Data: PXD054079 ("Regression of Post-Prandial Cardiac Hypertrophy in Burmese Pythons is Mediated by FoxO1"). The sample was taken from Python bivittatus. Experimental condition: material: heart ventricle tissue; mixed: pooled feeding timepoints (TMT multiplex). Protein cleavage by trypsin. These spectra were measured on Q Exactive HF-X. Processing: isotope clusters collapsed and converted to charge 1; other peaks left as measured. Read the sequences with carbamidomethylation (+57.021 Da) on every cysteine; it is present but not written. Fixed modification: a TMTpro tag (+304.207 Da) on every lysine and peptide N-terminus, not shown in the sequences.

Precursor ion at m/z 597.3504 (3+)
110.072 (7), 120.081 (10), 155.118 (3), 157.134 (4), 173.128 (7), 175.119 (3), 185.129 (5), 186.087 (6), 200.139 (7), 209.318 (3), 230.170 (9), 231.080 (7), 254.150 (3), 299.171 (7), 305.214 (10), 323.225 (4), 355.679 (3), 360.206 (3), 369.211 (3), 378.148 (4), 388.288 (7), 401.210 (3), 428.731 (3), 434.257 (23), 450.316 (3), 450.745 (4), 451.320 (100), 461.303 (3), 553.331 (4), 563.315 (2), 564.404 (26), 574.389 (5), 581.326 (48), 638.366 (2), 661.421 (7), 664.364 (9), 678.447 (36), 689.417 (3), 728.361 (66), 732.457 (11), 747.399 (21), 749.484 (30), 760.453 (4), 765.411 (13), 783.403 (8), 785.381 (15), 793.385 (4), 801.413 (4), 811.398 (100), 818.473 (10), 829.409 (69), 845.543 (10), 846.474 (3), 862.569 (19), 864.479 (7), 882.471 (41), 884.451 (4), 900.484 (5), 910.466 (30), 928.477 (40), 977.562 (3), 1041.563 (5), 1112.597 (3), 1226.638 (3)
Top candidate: EFM[+15.9949]TVLANIK
Estimated confidence: 0.99
Alternatives: n/a
Modifications: oxidation on M3
Elemental formula: C69[13C]14H138N14[15N]4O22S
Bond coverage: 9 of 9
Protein: Laminin subunit alpha-2 (LAMA2, A0A9F5ICV6)
Residues: 132-141
Annotation: immonium F 120.08 | internal LA-CO 157.13 | internal LA 185.13 | internal AN 186.09 | internal LAN 299.17 | whole tag 305.21 | b1 434.26 | y1 451.32 | a2 553.33 | b2-H2O 563.32 | y2 564.40 | b2 581.33 | y3-NH3 661.42 | b3-CH4SO 664.36 | y3 678.45 | b3 728.36 | y4-NH3 732.46 | y4 749.48 | b4-CH4SO 765.41 | a4 801.41 | b4-H2O 811.40 | b4 829.41 | y5-NH3 845.54 | y5 862.57 | b5-CH4SO 864.48 | a5 900.48 | b5-H2O 910.47 | b5 928.48 | b6-CH4SO 977.56 | b6 1041.56 | b7 1112.60 | b8 1226.64